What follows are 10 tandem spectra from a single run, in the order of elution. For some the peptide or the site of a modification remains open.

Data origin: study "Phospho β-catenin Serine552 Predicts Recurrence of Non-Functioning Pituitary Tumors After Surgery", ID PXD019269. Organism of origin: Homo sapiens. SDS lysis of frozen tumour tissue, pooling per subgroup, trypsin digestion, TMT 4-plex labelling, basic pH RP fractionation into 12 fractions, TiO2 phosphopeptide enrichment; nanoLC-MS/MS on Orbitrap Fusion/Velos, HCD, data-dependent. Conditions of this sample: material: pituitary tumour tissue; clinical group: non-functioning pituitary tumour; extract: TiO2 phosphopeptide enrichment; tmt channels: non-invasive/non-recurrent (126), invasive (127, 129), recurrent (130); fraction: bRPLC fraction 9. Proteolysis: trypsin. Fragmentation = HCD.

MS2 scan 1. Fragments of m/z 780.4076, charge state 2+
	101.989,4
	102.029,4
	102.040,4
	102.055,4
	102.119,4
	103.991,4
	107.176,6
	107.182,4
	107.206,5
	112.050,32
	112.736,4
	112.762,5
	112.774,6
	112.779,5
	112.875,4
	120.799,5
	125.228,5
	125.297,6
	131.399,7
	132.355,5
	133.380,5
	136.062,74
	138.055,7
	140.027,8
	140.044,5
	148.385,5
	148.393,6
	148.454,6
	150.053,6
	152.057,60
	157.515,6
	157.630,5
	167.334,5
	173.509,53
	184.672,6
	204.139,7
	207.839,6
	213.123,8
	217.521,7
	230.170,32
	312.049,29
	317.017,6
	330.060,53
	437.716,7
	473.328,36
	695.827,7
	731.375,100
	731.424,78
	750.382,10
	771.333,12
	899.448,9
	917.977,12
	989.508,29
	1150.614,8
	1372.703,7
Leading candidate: no confident match

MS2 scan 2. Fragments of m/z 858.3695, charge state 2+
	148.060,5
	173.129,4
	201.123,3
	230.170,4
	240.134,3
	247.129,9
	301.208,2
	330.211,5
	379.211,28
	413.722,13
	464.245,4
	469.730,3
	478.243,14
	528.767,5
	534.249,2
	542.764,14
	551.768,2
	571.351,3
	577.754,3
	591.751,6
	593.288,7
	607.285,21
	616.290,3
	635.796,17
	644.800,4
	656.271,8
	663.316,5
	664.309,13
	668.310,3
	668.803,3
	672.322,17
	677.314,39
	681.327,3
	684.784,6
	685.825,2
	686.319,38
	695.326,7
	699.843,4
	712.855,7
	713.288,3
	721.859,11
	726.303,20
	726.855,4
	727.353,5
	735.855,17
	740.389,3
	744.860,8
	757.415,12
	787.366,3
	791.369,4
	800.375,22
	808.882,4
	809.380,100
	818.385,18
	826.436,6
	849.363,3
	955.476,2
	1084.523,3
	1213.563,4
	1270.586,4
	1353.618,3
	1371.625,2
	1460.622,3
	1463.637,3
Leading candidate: [TMT6plex]-ANRADS[Phospho]EEEGTVE (high, 99%)
Protein match: Cytoplasmic dynein 1 intermediate chain 1 (DYNC1I1, O14576)
Fragment assignments: 148.06 [y1], 173.13 [int(TV-CO)], 201.12 [int(TV)], 230.17 [tag ion], 247.13 [y2], 301.21 [b1], 413.72 [b6-H3PO4²⁺], 478.24 [b7-H3PO4²⁺], 542.76 [b8-H3PO4²⁺], 571.35 [b3], 591.75 [b8²⁺], 607.29 [b9-H3PO4²⁺], 635.80 [b10-H3PO4²⁺], 656.27 [b9²⁺], 684.78 [b10²⁺], 686.32 [b11-H3PO4²⁺], 726.30 [b11-H2O²⁺], 735.86 [b12-H3PO4²⁺], 740.39 [b5-NH3], 757.42 [b5], 809.38 [parent-H3PO4²⁺], 826.44 [b6-H3PO4], 849.36 [parent-H2O²⁺], 955.48 [b7-H3PO4], 1084.52 [b8-H3PO4], 1213.56 [b9-H3PO4], 1270.59 [b10-H3PO4], 1371.63 [b11-H3PO4]

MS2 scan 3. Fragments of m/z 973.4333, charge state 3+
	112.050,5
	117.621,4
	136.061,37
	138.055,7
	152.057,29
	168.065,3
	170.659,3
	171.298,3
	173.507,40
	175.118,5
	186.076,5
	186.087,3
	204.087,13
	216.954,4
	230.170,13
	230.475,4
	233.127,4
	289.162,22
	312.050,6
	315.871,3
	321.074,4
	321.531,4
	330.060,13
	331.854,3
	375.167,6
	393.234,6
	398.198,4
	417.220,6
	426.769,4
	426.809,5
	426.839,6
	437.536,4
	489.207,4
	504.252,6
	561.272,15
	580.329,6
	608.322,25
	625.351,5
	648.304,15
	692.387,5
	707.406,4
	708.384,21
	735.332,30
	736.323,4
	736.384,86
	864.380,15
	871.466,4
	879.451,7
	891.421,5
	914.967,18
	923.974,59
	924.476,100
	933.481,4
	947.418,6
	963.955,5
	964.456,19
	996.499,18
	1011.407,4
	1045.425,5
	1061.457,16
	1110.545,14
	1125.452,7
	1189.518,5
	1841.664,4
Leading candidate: [TMT6plex]-YSQQPYNNQGQQQNM[Oxidation]ESSGSQGGR (high, 99%)
Protein match: TATA-binding protein-associated factor 2N (TAF15, Q92804)
Fragment assignments: 175.12 [y1], 230.17 [tag ion], 289.16 [y3], 375.17 [int(PYN)], 393.23 [b1], 417.22 [y4], 489.21 [int(PYNN)], 504.25 [y5], 561.27 [y6], 580.33 [a3], 608.32 [b3], 648.30 [y7], 708.38 [a4], 735.33 [y8], 736.38 [b4], 864.38 [y9], 947.42 [y10-CH4SO], 996.50 [b6], 1011.41 [y10], 1061.46 [y11-CH4SO], 1110.55 [b7], 1125.45 [y11], 1189.52 [y12-CH4SO]

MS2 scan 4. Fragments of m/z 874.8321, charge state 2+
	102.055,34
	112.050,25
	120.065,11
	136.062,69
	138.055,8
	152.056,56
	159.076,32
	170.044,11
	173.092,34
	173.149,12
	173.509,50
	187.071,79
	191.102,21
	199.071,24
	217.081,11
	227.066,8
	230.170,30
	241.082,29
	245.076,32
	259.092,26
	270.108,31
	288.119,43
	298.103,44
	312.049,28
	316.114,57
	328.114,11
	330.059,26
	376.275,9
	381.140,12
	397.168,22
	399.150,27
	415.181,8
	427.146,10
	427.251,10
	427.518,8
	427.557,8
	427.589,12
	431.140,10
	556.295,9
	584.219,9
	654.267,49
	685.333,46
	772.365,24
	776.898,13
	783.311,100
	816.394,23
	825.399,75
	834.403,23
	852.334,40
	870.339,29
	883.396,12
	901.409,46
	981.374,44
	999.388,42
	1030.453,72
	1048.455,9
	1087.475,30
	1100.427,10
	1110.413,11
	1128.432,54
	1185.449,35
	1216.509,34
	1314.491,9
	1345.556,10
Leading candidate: [TMT6plex]-S[Phospho]QEESEEGEEDAT (high, 99%)
Protein match: Secretogranin-1 (CHGB, P05060)
Fragment assignments: 102.06 [y1-H2O], 120.07 [y1], 159.08 [int(EG-CO)], 173.09 [y2-H2O], 187.07 [int(EG)], 191.10 [y2], 199.07 [int(ES-H2O)], 217.08 [int(ES)], 227.07 [int(ED-H2O)], 230.17 [tag ion], 241.08 [int(EE-H2O)], 245.08 [int(ED)], 259.09 [int(EE)], 288.12 [y3-H2O], 298.10 [int(EEG-H2O)], 316.11 [int(EEG)], 397.17 [b1], 427.25 [b2-H3PO4], 431.14 [int(GEED)], 556.30 [b3-H3PO4], 654.27 [b3], 685.33 [b4-H3PO4], 772.37 [b5-H3PO4], 783.31 [b4], 852.33 [b5-H2O], 870.34 [b5], 901.41 [b6-H3PO4], 981.37 [b6-H2O], 999.39 [b6], 1030.45 [b7-H3PO4], 1087.48 [b8-H3PO4], 1100.43 [a7], 1110.41 [b7-H2O], 1128.43 [b7], 1185.45 [b8], 1216.51 [b9-H3PO4], 1314.49 [b9], 1345.56 [b10-H3PO4]

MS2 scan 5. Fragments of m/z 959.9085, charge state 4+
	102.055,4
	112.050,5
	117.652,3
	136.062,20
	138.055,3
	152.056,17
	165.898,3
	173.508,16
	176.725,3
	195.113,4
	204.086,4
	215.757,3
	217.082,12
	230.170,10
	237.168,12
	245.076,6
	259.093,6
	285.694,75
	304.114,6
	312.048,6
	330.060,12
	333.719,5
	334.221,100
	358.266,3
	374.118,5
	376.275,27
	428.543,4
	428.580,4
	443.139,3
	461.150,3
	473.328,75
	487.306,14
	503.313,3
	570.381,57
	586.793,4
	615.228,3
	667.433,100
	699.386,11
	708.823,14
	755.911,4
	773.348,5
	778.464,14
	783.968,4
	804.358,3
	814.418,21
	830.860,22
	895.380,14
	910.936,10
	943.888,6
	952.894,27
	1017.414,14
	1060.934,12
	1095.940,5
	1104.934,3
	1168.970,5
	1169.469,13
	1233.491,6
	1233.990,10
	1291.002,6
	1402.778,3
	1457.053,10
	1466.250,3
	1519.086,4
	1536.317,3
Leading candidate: [TMT6plex]-KEPDDSRDEDEDEDESSEEDSEDEEPPPK[TMT6plex] (medium, 70%); K[TMT6plex]EPDDSRDEDEDEDESSEEDSEDEEPPPK[TMT6plex] (very low, 30%)
Protein match: Heterochromatin protein 1-binding protein 3 (HP1BP3, Q5SSJ5)
Fragment assignments for the leading candidate: 102.06 [imm E], 195.11 [int(PP)], 217.08 [int(ES)], 230.17 [tag ion], 237.17 [y2²⁺], 245.08 [int(DE)], 259.09 [int(EE)], 285.69 [y3²⁺], 304.11 [int(ESS)], 334.22 [y4²⁺], 358.27 [b1], 374.12 [int(EDE)], 376.28 [y1], 461.15 [int(EDES)], 473.33 [y2], 487.31 [b2], 570.38 [y3], 586.79 [b8²⁺], 667.43 [y4], 699.39 [b4], 708.82 [b10²⁺], 773.35 [b11²⁺], 778.46 [y5-H2O], 814.42 [b5], 830.86 [b12²⁺], 895.38 [b13²⁺], 943.89 [b14-H2O²⁺], 952.89 [b14²⁺], 1017.41 [b15²⁺], 1060.93 [b16²⁺], 1095.94 [b17-NH3²⁺], 1168.97 [b18²⁺], 1169.47 [b18²⁺ iso1], 1233.49 [b19²⁺], 1233.99 [b19²⁺ iso1], 1291.00 [b20²⁺]

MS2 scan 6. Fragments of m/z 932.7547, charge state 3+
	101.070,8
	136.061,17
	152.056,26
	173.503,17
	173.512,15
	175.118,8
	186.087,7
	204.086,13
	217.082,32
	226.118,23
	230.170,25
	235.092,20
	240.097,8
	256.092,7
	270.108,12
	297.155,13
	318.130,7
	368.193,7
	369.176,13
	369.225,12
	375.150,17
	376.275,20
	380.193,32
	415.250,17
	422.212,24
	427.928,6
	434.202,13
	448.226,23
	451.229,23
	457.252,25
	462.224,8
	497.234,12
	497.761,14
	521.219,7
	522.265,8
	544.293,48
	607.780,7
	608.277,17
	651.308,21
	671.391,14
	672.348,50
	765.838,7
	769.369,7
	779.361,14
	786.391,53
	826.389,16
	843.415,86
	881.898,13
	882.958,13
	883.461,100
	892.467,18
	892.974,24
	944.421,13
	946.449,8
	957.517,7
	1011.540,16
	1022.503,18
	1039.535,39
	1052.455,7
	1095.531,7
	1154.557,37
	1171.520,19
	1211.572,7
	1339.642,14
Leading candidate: [TMT6plex]-NAEQNGPVDGQGDNPGPQAAEQGTDT (fairly high, 90%)
Protein match: Heat shock 70 kDa protein 4 (HSPA4, P34932)
Fragment assignments: 101.07 [imm Q], 217.08 [y2-H2O], 230.17 [tag ion], 235.09 [y2], 297.16 [int(PQA)], 318.13 [y3-H2O], 368.19 [int(NGPV)], 369.18 [int(GPVD)], 375.15 [y4-H2O], 380.19 [int(PGPQ)], 415.25 [b2], 451.23 [int(PGPQA)], 497.23 [int(PVDGQ)], 521.22 [y5], 522.27 [int(PGPQAA)], 544.29 [b3], 672.35 [b4], 769.37 [b5-NH3], 786.39 [b5], 826.39 [b6-NH3], 843.42 [b6], 1011.54 [a8], 1022.50 [b8-NH3], 1039.54 [b8], 1154.56 [b9], 1171.52 [y12], 1211.57 [b10], 1339.64 [b11]

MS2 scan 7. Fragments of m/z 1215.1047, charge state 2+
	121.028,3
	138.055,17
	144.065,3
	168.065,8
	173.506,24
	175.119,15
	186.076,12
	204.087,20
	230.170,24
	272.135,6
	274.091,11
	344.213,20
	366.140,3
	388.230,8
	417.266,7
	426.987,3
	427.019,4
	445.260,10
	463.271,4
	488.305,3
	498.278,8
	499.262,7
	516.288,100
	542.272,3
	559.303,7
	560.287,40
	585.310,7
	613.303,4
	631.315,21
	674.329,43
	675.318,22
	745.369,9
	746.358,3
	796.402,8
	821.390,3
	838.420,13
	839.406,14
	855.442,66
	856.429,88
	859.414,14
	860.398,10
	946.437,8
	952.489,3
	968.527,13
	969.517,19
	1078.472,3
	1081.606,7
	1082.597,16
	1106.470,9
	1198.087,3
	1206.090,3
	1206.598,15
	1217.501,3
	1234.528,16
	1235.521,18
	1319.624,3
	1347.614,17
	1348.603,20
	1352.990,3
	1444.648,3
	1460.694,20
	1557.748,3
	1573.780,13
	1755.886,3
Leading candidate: [TMT6plex]-NTNDANSC[Carbamidomethyl]QIIIPQN[Deamidated]QVNR (high, 99%)
Fragment assignments: 175.12 [y1], 230.17 [tag ion], 272.14 [y2-NH3], 344.21 [b1], 388.23 [y3], 417.27 [a2], 445.26 [b2], 498.28 [y4-H2O], 499.26 [y4-NH3], 516.29 [y4], 542.27 [b3-NH3], 559.30 [b3], 631.32 [y5], 674.33 [b4], 745.37 [b5], 839.41 [y7-NH3], 856.43 [y7], 859.41 [b6], 946.44 [b7], 952.49 [y8-NH3], 969.52 [y8], 1078.47 [a8], 1082.60 [y9], 1106.47 [b8], 1206.09 [parent-H2O²⁺], 1206.60 [parent-NH3²⁺], 1217.50 [b9-NH3], 1234.53 [b9], 1235.52 [b9 iso1], 1319.62 [a10], 1347.61 [b10], 1460.69 [b11], 1573.78 [b12], 1755.89 [y15]

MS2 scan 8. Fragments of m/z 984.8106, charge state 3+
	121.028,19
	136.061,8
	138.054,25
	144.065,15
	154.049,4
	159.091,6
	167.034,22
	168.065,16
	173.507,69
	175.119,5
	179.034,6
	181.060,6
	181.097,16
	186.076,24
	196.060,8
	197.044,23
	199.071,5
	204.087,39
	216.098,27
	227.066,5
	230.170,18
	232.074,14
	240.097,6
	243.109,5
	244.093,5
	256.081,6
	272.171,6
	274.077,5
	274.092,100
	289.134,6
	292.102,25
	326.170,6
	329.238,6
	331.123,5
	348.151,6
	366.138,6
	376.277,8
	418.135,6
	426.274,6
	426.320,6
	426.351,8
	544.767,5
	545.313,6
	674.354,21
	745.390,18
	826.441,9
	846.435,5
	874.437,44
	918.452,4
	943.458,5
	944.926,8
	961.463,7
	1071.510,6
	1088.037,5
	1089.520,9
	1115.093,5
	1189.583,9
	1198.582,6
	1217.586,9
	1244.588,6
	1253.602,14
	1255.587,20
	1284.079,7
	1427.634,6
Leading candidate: [TMT6plex]-VSEEAESQQQWDTSK[TMT6plex]GEQVSQN (high, 99%)
Protein match: Spectrin beta chain, non-erythrocytic 1 (SPTBN1, Q01082)
Fragment assignments: 159.09 [imm W], 230.17 [tag ion], 243.11 [y2-H2O], 244.09 [y2-NH3], 329.24 [b1], 331.12 [y3-NH3], 348.15 [y3], 545.31 [b3], 674.35 [b4], 745.39 [b5], 846.44 [a6], 874.44 [b6], 943.46 [b7-H2O], 961.46 [b7], 1071.51 [b8-H2O], 1088.04 [b15-NH3²⁺], 1089.52 [b8], 1189.58 [b17²⁺], 1217.59 [b9], 1244.59 [b18-H2O²⁺], 1253.60 [b18²⁺]

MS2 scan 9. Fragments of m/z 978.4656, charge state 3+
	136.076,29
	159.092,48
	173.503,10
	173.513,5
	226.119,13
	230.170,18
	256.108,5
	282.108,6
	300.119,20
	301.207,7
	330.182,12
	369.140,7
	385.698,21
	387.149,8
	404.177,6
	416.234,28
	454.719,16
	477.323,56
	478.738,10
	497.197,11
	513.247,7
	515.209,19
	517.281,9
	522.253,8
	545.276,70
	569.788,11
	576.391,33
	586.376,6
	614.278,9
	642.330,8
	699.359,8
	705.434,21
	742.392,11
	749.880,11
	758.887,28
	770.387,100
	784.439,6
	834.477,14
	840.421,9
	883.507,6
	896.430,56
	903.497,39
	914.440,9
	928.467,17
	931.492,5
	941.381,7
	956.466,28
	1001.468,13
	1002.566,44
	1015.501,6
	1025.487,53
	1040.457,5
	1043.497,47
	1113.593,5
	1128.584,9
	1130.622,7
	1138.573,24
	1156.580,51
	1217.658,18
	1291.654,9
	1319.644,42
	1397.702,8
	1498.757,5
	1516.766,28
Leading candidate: [TMT6plex]-ADEPQWSLYPSDSQVS[Phospho]EEVK[TMT6plex]T (high, 98%)
Protein match: Secretogranin-1 (CHGB, P05060)
Fragment assignments: 136.08 [imm Y], 159.09 [imm W], 226.12 [int(PQ)], 230.17 [tag ion], 282.11 [int(PSD-H2O)], 300.12 [int(PSD)], 301.21 [b1], 387.15 [int(PSDS)], 416.23 [b2], 477.32 [y2], 515.21 [int(PSDSQ)], 517.28 [a3], 545.28 [b3], 576.39 [y3], 586.38 [int(EVK[TMT6plex])], 614.28 [int(PSDSQV)], 642.33 [b4], 705.43 [y4], 742.39 [a5], 758.89 [y12-H3PO4²⁺], 770.39 [b5], 834.48 [y5], 840.42 [y13-H3PO4²⁺], 903.50 [y6-H3PO4], 928.47 [a6], 956.47 [b6], 1001.47 [y6], 1002.57 [y7-H3PO4], 1015.50 [a7], 1025.49 [b7-H2O], 1043.50 [b7], 1128.58 [a8], 1130.62 [y8-H3PO4], 1138.57 [b8-H2O], 1156.58 [b8], 1217.66 [y9-H3PO4], 1291.65 [a9], 1319.64 [b9], 1516.77 [y12-H3PO4]

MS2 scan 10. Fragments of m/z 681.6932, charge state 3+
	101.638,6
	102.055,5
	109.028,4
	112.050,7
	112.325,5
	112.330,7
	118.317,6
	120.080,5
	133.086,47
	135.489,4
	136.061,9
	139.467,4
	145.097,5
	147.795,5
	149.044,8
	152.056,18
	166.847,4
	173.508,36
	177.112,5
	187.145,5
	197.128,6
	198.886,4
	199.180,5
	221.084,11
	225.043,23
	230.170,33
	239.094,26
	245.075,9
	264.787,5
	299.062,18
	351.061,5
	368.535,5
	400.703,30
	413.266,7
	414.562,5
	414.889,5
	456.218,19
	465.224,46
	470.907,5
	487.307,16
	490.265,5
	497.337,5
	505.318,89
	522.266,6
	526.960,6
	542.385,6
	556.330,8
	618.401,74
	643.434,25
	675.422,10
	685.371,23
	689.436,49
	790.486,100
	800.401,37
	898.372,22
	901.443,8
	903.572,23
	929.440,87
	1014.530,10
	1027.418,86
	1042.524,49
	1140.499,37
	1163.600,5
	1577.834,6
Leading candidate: [TMT6plex]-GSIS[Phospho]EDELITAIK[TMT6plex]E (high, 98%)
Protein match: Reticulon-1 (RTN1, Q16799)
Fragment assignments: 102.06 [imm E], 230.17 [tag ion], 245.08 [int(ED)], 487.31 [b3], 505.32 [y2], 542.39 [int(AIK[TMT6plex])], 556.33 [b4-H3PO4], 618.40 [y3], 643.43 [int(TAIK[TMT6plex])], 685.37 [b5-H3PO4], 689.44 [y4], 790.49 [y5], 800.40 [b6-H3PO4], 898.37 [b6], 903.57 [y6], 929.44 [b7-H3PO4], 1027.42 [b7], 1042.52 [b8-H3PO4], 1140.50 [b8]